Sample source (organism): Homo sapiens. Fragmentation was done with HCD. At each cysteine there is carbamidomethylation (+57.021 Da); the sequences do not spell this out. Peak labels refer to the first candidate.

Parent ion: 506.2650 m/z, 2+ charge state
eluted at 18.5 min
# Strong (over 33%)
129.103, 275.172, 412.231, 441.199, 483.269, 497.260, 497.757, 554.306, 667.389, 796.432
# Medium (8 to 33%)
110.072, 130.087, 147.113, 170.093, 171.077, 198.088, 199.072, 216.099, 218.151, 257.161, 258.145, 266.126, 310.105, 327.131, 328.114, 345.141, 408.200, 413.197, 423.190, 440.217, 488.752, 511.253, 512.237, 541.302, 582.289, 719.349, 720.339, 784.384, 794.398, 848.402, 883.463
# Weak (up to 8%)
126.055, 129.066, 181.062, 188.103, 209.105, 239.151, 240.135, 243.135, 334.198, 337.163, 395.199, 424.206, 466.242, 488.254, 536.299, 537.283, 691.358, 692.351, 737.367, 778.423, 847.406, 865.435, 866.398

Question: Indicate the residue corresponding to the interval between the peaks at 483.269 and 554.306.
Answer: Peak-to-peak difference 71.037; matches alanine (A), residue mass 71.037.

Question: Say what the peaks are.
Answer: 110.072 -> immonium H | 129.103 -> y1-H2O | 130.087 -> y1-NH3 | 147.113 -> y1 | 188.103 -> a2 | 198.088 -> b2-H2O | 199.072 -> b2-NH3 | 209.105 -> int. AH | 216.099 -> b2 | 243.135 -> int. EL | 257.161 -> y2-H2O | 258.145 -> y2-NH3 | 266.126 -> int. HQ | 275.172 -> y2 | 327.131 -> b3-H2O | 328.114 -> b3-NH3 | 334.198 -> y6²⁺ | 337.163 -> int. AHQ | 345.141 -> b3 | 408.200 -> int. AAHQ | 412.231 -> y3 | 424.206 -> b8-H2O²⁺ | 440.217 -> b4-H2O | 441.199 -> b4-NH3 | 466.242 -> y4-NH3 | 483.269 -> y4 | 497.260 -> precursor-H2O²⁺ | 497.757 -> precursor-NH3²⁺ | 511.253 -> b5-H2O | 512.237 -> b5-NH3 | 537.283 -> y5-NH3 | 554.306 -> y5 | 582.289 -> b6-H2O | 667.389 -> y6 | 719.349 -> b7-H2O | 720.339 -> b7-NH3 | 778.423 -> y7-H2O | 796.432 -> y7 | 847.406 -> b8-H2O | 883.463 -> y8

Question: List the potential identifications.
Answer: QSELAAHQK (confidence 0.99)